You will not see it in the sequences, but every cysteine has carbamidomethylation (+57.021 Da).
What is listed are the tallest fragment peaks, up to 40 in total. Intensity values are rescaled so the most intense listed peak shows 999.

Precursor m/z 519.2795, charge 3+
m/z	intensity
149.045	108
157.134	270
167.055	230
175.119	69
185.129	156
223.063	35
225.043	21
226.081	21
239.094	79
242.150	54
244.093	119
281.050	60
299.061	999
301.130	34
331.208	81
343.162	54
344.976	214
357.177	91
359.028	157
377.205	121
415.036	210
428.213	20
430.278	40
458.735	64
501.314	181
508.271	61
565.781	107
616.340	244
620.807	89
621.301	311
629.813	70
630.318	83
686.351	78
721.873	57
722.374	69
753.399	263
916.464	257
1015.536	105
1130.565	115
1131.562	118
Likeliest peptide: LAIQDVYHDAVGVR (secure)
PTMs: none
Chemical formula: C69H110N20O21
Calculated monoisotopic mass: 1554.8154 Da
Mass error: +0.8 ppm
Backbone bonds with an ion: 12 of 13
Neutral mass: 1554.817 Da
Stretches of unproven order: G12-V13
Fragment ions:
149.045	108	unknown
157.134	270	a2
167.055	230	unknown
175.119	69	y1
185.129	156	b2
223.063	35	unknown
225.043	21	unknown
226.081	21	unknown
239.094	79	unknown
242.150	54	internal-IQ
244.093	119	internal-QD
281.050	60	unknown
299.061	999	unknown
301.130	34	internal-YH
331.208	81	y3
343.162	54	internal-QDV
344.976	214	unknown
357.177	91	internal-IQD
359.028	157	unknown
377.205	121	y7 2+
415.036	210	unknown
428.213	20	internal-AIQD
430.278	40	y4
458.735	64	y8 2+
501.314	181	y5
508.271	61	y9 2+
565.781	107	y10 2+
616.340	244	y6
620.807	89	y11-H2O 2+
621.301	311	y11-NH3 2+
629.813	70	y11 2+
630.318	83	y11 2+ 13C
686.351	78	y12 2+
721.873	57	y13 2+
722.374	69	y13 2+ 13C
753.399	263	y7
916.464	257	y8
1015.536	105	y9
1130.565	115	y10
1131.562	118	y10 13C

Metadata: Experimental condition: organism: Bdellovibrio bacteriovorus; material: cells; extract: whole cell extract; method: Q Exactive, HCD, 120 min gradient. Proteolysis: trypsin. The peptide ions were fragmented by HCD.